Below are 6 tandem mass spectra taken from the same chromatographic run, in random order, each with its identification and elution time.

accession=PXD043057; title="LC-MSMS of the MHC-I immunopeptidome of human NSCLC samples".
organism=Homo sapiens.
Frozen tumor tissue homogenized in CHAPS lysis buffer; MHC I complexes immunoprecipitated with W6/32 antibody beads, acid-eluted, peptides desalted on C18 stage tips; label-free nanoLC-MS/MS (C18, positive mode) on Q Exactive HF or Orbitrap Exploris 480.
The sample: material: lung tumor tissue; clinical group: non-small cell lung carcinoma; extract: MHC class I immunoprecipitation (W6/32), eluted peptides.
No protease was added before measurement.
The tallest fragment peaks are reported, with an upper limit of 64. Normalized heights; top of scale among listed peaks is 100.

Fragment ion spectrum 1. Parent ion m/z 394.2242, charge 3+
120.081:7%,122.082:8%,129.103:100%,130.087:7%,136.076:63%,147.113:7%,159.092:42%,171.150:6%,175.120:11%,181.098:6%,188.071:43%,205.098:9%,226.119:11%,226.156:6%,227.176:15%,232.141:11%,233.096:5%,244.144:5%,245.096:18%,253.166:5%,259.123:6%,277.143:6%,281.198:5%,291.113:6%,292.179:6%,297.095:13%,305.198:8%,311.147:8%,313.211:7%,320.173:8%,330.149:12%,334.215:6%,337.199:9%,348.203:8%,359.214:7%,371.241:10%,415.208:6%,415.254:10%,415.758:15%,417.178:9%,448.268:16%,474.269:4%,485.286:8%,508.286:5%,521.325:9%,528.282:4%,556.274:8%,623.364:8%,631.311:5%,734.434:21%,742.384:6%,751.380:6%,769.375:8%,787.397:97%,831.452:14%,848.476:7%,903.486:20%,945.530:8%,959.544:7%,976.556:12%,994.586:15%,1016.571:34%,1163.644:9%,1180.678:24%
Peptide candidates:
#1 RYKTGKNKW 99%
Identified fragments: 136.076 imm Y, 159.092 imm W, 205.098 y1, 292.179 a2, 320.173 b2, 371.241 int KNK, 448.268 b3, 734.434 b6, 831.452 b7-NH3, 848.476 b7, 959.544 b8-NH3
Eluted at 19.2 min

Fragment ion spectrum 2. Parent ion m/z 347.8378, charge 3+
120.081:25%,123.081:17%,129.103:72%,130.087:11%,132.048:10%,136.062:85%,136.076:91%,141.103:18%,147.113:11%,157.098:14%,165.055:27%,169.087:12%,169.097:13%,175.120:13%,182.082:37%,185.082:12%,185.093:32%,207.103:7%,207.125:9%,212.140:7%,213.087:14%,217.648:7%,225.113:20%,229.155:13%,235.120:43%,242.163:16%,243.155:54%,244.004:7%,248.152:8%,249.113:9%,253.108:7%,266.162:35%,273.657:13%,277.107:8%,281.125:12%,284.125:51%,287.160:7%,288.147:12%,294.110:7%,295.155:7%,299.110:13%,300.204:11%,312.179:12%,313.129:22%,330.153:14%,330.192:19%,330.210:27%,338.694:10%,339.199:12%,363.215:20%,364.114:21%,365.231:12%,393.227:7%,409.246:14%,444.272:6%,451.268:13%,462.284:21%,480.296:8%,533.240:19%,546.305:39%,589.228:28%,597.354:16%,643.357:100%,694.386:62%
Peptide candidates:
#1 DPADPHKVY 99%
Identified fragments: 136.076 imm Y, 182.082 y1, 185.093 a2, 213.087 b2, 273.657 y4²⁺, 284.125 b3, 363.215 int PHK, 365.231 int HKV, 409.246 y3, 462.284 int PHKV, 546.305 y4, 643.357 y5
Eluted at 27.0 min

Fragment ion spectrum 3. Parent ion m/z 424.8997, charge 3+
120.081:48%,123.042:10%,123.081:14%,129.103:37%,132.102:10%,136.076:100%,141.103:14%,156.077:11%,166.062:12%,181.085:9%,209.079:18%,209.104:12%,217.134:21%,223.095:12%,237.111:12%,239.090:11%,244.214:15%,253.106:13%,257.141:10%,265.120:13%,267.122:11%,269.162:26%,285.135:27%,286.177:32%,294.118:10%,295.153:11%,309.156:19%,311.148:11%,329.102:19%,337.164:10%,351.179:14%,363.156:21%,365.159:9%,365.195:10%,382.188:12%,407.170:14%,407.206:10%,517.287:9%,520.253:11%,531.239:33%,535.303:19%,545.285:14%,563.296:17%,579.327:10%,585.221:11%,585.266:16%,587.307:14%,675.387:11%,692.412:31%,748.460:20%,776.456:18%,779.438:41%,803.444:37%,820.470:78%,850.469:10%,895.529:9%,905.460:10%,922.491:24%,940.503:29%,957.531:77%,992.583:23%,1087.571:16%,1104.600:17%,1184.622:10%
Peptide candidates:
#1 APFHQLRIQY 99%
Identified fragments: 120.081 imm F, 136.076 imm Y, 141.103 a2, 382.188 int PFH, 579.327 y4, 675.387 y5-NH3, 692.412 y5, 779.438 int PFHQLR, 803.444 y6-NH3, 820.470 y6, 850.469 b7, 940.503 y7-NH3, 957.531 y7, 1087.571 y8-NH3, 1104.600 y8, 1184.622 y9-NH3
Eluted at 80.5 min

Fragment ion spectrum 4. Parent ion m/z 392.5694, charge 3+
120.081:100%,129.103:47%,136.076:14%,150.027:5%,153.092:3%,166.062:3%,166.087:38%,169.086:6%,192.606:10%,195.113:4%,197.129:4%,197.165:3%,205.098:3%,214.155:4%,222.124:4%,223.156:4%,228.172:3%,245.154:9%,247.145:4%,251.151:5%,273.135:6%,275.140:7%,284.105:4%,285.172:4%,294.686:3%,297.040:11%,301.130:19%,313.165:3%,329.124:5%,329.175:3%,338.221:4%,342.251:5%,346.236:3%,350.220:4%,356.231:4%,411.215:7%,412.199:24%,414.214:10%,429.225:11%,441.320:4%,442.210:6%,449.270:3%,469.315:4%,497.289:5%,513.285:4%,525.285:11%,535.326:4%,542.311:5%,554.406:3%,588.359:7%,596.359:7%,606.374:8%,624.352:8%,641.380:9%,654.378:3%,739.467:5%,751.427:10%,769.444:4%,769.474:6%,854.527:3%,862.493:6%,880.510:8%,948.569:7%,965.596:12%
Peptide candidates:
#1 KYHIVKQIF 99%
Identified fragments: 120.081 imm F, 136.076 imm Y, 166.087 y1, 223.156 int HI-CO, 228.172 int VK, 251.151 int HI, 273.135 int YH-CO, 275.140 b2-NH3, 301.130 int YH, 350.220 int HIV, 356.231 int VKQ, 411.215 b3-H2O, 412.199 b3-NH3, 414.214 int YHI, 429.225 b3, 449.270 b7²⁺, 469.315 int IVKQ, 513.285 int YHIV, 525.285 b4-NH3, 535.326 y4, 542.311 b4, 624.352 b5-NH3, 641.380 b5, 769.474 b6, 880.510 b7-NH3
Eluted at 69.3 min

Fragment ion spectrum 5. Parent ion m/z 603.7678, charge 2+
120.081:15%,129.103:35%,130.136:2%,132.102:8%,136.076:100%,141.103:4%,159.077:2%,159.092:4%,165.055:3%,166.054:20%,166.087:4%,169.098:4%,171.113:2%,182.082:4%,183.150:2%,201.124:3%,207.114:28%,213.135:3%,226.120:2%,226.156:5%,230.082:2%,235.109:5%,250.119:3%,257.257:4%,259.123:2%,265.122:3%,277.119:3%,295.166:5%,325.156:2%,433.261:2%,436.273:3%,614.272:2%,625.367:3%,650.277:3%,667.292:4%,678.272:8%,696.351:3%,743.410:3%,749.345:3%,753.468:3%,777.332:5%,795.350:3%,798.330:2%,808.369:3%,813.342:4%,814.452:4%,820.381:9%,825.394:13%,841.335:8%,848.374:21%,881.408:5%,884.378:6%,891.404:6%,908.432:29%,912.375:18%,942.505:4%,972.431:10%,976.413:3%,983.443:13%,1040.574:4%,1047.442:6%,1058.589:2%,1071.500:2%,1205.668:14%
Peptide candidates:
#1 AYM(ox)ERMNYI 99%
Identified fragments: 132.102 y1, 136.076 imm Y, 207.114 a2, 235.109 b2, 295.166 y2, 667.292 b5, 696.351 y5, 798.330 b6, 808.369 y6-NH3, 825.394 y6, 848.374 b7-CH4SO, 884.378 a7, 908.432 y7-CH4SO, 912.375 b7, 972.431 y7, 1071.500 y8-CH4SO
Eluted at 68.1 min

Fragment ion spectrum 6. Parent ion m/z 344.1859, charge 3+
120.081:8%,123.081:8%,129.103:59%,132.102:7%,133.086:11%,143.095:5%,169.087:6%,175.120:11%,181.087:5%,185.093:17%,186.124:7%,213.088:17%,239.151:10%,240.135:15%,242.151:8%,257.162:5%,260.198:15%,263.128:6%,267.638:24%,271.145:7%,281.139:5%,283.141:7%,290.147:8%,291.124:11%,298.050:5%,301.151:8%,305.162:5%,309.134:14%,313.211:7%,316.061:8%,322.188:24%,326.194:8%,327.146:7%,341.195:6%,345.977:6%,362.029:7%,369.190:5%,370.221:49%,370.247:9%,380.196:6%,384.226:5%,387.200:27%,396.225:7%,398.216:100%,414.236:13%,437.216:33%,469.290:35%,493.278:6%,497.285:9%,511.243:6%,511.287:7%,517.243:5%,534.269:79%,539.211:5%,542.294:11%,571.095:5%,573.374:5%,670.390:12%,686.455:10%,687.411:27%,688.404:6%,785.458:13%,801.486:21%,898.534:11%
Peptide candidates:
#1 RPSGVPDRF 99%
Identified fragments: 120.081 imm F, 267.638 y4²⁺, 305.162 y2-NH3, 322.188 y2, 341.195 b3, 369.190 int PDR, 370.221 a4, 380.196 y7-H2O²⁺, 398.216 b4, 437.216 y3, 469.290 a5, 497.285 b5, 517.243 y4-NH3, 534.269 y4
Eluted at 50.0 min